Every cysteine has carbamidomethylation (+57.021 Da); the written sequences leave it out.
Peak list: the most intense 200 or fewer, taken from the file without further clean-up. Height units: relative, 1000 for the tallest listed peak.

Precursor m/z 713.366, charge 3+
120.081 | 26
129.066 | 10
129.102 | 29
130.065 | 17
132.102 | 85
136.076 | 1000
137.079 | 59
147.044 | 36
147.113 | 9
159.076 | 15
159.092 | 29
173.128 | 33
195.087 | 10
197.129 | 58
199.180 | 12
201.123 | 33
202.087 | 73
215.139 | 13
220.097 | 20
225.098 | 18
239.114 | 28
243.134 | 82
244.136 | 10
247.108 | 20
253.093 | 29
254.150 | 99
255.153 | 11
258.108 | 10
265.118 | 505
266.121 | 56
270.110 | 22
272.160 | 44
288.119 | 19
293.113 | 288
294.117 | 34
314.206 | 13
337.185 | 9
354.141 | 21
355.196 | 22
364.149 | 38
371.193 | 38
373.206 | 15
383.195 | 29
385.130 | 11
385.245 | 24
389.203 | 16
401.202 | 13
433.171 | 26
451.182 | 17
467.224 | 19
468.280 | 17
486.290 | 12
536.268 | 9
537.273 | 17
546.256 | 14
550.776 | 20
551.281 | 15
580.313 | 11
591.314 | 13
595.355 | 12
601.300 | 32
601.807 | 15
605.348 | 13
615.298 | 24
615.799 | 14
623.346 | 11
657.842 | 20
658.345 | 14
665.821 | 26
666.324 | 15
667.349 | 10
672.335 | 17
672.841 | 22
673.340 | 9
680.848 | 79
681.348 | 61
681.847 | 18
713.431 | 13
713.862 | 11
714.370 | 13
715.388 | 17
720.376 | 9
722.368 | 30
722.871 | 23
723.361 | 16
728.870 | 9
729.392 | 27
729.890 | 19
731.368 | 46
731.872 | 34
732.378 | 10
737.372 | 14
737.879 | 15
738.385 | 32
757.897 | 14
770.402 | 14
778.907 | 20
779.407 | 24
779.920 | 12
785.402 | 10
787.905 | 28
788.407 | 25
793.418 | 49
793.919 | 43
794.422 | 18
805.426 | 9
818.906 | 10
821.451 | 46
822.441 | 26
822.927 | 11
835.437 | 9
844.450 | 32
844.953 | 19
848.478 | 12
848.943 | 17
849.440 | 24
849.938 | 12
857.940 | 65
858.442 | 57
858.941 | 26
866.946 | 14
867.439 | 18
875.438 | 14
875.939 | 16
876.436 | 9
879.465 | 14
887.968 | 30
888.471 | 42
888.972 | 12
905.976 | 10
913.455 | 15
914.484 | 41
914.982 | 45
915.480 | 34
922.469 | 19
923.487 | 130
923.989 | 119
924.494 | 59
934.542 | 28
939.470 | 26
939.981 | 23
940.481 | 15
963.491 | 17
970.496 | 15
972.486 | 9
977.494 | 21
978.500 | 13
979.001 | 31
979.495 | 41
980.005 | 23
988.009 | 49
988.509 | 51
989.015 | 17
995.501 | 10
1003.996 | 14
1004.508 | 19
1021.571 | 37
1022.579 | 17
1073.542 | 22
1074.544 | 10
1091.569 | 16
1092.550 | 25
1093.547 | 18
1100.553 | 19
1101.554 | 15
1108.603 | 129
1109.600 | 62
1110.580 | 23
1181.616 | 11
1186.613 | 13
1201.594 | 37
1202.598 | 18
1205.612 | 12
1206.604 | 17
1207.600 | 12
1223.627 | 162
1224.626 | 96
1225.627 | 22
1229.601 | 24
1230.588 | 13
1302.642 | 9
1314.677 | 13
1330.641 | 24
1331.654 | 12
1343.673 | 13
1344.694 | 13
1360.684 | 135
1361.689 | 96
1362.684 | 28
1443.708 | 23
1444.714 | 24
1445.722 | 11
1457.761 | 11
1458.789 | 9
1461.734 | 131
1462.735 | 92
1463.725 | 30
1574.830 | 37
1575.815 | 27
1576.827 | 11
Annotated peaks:
y1	132.10
y3	389.20
y6	821.45
y7	934.54
y8	1021.57
y9	1108.60
y10	1223.63
y11	1360.68
y11²⁺	680.85
y12	1461.73
y12²⁺	731.37
y13	1574.83
y13²⁺	787.91
y14²⁺	844.45
y15²⁺	887.97
y16²⁺	923.49
y17²⁺	988.01
b2	293.11
b3	364.15
b4	451.18
b13²⁺	737.37
b14²⁺	818.91
b15²⁺	875.44
b16²⁺	939.47
b17²⁺	1004.00
y2-H2O	243.13
y3-H2O	371.19
y9-NH3	1091.57
y10-H2O	1205.61
y10-NH3	1206.60
y11-NH3	1343.67
y11-NH3²⁺	672.34
y12-H2O	1443.71
y12-NH3	1444.71
y12-H2O²⁺	722.37
y13-H2O²⁺	778.91
y13-NH3²⁺	779.41
y14-H2O²⁺	835.44
y15-NH3²⁺	879.47
y16-H2O²⁺	914.48
y17-H2O²⁺	979.00
y17-NH3²⁺	979.50
b4-H2O	433.17
b5-H2O	546.26
a2	265.12
int AS	159.08
int SI-CO	173.13
int LT-H2O	197.13
int SI	201.12
int LT	215.14
int HD-CO	225.10
int TH	239.11
int HD	253.09
int ASI-H2O	254.15
int QE	258.11
int EAS-H2O	270.11
int ASI	272.16
int EAS	288.12
int SIL	314.21
int THD	354.14
int ASIL	385.25
int EASI	401.20
int LTHD	467.22
immonium Y	136.08
immonium Y M+1	137.08
y2-H2O M+1	244.14
int ASI-H2O M+1	255.15
a2 M+1	266.12
b2 M+1	294.12
y11-NH3²⁺ M+1	672.84
y11-NH3²⁺ M+2	673.34
y11²⁺ M+1	681.35
y11²⁺ M+2	681.85
y12-H2O²⁺ M+1	722.87
y12²⁺ M+1	731.87
y12²⁺ M+2	732.38
b13²⁺ M+1	737.88
y13²⁺ M+1	788.41
y14²⁺ M+1	844.95
b15²⁺ M+1	875.94
b15²⁺ M+2	876.44
y15²⁺ M+1	888.47
y15²⁺ M+2	888.97
y16-H2O²⁺ M+1	914.98
y16-H2O²⁺ M+2	915.48
y16²⁺ M+1	923.99
y16²⁺ M+2	924.49
y17-NH3²⁺ M+1	980.01
y17²⁺ M+1	988.51
y17²⁺ M+2	989.02
y8 M+1	1022.58
y9 M+1	1109.60
y10-NH3 M+1	1207.60
y10 M+1	1224.63
y10 M+2	1225.63
y11 M+1	1361.69
y11 M+2	1362.68
y12-NH3 M+1	1445.72
y12 M+1	1462.74
Best hit: YEASILTHDSSIRYLQEI
Posterior probability: 99%
Modified residues: none | Elemental formula: C95H148N24O32 | Monoisotopic mass: 2137.0691 Da | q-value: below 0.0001 | Protein match: Fibrinogen gamma chain (FGG, P02679) | Taxon: Homo sapiens | Cleavage: one end was not made by the enzyme | Order not fixed by the main ion series: none

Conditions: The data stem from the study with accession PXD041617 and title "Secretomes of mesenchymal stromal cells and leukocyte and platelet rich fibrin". Sample organism: Homo sapiens. Recorded for this sample: material: L-PRF conditioned medium; extract: conditioned medium, 3 kDa ultrafiltration. Digested with trypsin. Spectra were recorded on LTQ Orbitrap Elite using HCD fragmentation.